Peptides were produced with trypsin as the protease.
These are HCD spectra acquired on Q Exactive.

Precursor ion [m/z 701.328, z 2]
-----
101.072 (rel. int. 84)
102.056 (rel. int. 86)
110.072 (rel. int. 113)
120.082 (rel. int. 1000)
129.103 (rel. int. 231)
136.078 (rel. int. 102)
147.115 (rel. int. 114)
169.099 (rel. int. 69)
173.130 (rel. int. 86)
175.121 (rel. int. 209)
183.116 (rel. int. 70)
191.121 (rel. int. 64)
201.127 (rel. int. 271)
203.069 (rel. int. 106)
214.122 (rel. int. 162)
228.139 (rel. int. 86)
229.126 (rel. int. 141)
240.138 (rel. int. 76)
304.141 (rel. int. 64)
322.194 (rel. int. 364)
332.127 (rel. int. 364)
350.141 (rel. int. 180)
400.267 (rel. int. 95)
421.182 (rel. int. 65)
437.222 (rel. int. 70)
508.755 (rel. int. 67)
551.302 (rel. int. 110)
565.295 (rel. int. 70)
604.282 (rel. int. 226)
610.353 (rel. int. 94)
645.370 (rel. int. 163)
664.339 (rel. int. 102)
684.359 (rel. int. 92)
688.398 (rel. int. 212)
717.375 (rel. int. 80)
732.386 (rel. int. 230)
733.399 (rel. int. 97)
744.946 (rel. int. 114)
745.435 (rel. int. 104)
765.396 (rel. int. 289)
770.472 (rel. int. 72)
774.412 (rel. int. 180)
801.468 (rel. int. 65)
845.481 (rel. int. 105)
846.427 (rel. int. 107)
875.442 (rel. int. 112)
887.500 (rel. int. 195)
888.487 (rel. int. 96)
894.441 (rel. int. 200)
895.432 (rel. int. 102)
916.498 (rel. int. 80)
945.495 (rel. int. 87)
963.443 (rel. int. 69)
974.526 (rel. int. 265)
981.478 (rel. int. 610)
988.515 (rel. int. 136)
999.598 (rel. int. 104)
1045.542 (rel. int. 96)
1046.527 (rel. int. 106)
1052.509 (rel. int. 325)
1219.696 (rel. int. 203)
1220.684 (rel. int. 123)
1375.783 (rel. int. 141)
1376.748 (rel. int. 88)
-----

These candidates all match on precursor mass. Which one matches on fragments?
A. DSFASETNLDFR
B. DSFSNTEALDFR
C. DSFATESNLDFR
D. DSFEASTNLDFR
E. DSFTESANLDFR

A, DSFASETNLDFR. Looking at matched b and y ions, we get 9 for A, 5 for B, 7 for C, 7 for D and 6 for E.

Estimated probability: 99%
Peaks accounted for: {"120.082": "imm(F)", "981.478": "y8", "322.194": "y2", "332.127": "b3-H2O", "1052.509": "y9", "765.396": "y6", "175.121": "y1", "894.441": "y7", "350.141": "b3", "203.069": "b2", "664.339": "y5", "102.056": "imm(E)", "437.222": "y3", "421.182": "b4"}